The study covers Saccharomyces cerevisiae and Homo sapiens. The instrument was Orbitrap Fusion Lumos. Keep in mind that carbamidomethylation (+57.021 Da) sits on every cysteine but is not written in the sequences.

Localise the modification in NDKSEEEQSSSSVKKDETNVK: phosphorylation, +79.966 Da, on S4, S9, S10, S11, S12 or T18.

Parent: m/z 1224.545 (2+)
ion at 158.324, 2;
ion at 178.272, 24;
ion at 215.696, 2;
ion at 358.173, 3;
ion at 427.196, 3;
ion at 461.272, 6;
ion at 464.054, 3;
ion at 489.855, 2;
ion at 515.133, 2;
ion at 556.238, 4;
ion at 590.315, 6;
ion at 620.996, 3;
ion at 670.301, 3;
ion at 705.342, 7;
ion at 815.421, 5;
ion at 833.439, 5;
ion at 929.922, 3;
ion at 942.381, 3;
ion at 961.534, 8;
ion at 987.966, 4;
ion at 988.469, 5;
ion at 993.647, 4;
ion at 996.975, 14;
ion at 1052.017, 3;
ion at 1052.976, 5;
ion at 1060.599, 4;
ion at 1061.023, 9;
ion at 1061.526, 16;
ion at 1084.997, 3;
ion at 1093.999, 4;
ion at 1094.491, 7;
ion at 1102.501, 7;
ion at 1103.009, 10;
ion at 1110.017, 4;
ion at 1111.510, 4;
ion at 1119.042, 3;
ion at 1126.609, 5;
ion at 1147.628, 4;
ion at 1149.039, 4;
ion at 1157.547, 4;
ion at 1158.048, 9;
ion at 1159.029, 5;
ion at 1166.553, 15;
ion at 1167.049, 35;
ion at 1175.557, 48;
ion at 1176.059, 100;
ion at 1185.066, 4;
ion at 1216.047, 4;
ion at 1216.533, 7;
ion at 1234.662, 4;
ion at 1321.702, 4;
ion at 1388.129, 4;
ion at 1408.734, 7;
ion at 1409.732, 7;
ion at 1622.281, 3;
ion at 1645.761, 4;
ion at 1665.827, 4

ion(s): y13 at 1408.734 and y15 at 1665.827 | fits: S4 | does not fit: S9. Putting the modification on S4 matches y12 at 1321.702, y13 at 1408.734 and y15 at 1665.827; putting it on S10 does not. Putting the modification on S4 matches y11 at 1234.662, y12 at 1321.702 and y13 at 1408.734; putting it on S11 does not. Answer: S4 (NDKS[Phospho]EEEQSSSSVKKDETNVK).

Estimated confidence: 99%
What each peak is: b3 = 358.173; b4-H3PO4 = 427.196; y4 = 461.272; b5-H3PO4 = 556.238; y5 = 590.315; y6 = 705.342; y7-H2O = 815.421; y7 = 833.439; b8-H3PO4 = 942.381; y8 = 961.534; y18-H3PO4^2 = 996.975; b19-H3PO4^2 = 1052.976; y9 = 1060.599; y19-H3PO4^2 = 1061.023; y19-H3PO4^2 13C = 1061.526; b20-H3PO4^2 = 1102.501; b20-H3PO4^2 13C = 1103.009; y19^2 = 1110.017; y10 = 1147.628; precursor-H3PO4^2 = 1175.557; precursor-H3PO4^2 13C = 1176.059; precursor-NH3^2 = 1216.047; precursor-NH3^2 13C = 1216.533; y11 = 1234.662; y12 = 1321.702; y13 = 1408.734; y13 13C = 1409.732; b15-H3PO4 = 1645.761; y15 = 1665.827